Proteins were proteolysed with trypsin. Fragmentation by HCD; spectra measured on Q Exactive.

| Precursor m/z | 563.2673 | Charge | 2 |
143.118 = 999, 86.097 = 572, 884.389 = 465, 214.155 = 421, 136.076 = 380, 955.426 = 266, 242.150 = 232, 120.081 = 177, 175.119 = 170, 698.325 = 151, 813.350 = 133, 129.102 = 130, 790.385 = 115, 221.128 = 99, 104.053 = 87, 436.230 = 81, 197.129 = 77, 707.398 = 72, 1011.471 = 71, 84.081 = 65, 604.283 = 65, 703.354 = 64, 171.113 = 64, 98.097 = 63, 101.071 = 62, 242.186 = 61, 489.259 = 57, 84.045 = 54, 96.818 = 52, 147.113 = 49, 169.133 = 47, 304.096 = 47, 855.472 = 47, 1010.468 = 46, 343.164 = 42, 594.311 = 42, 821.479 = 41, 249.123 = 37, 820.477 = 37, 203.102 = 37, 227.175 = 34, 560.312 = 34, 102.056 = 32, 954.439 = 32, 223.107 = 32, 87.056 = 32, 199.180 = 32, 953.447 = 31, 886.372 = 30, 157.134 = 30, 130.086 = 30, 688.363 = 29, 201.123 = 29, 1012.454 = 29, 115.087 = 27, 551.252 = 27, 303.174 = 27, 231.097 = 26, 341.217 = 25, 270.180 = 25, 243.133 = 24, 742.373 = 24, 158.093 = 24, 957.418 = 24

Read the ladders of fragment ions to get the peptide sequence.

Charge 2+ and m/z 563.2673 put the neutral mass of the precursor at 1124.520 Da.

Series: y; read from: C-terminus; start: water plus a proton (19.018):
y1 175.119: +156.101 = R
y3 436.230: +261.111 = a gap that fits F + N (order open)
y4 551.252: +115.022 = D
y5 698.325: +147.073 = F
y6 813.350: +115.025 = D
y7 884.389: +71.039 = A
y8 955.426: +71.037 = A
From the final y ion to the whole peptide (MH+): 170.10 = L/I with the terminal +57.02

b series from the N-terminal end, starting value H+ (1.007):
b1 171.113: +170.106 = L/I with the terminal +57.02
b2 242.150: +71.037 = A

Combined: [+57.0215]-LAADFD[gap 261.111]R. These steps give only the mass of each gap. L is written for L/I.

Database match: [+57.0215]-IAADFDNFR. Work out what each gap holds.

NF weighs 261.111, for the gap of 261.111.
Whole peptide: calculated 1124.525 Da, measured 1124.520.

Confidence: fairly high, 85%
Peak annotations:
| m/z | ion |
|---|---|
| 86.10 | imm L/I |
| 87.06 | imm N |
| 120.08 | imm F |
| 143.12 | a1 |
| 158.09 | y1-NH3 |
| 171.11 | b1 |
| 175.12 | y1 |
| 214.16 | a2 |
| 242.15 | b2 |
| 436.23 | y3 |
| 551.25 | y4 |
| 698.33 | y5 |
| 813.35 | y6 |
| 884.39 | y7 |
| 955.43 | y8 |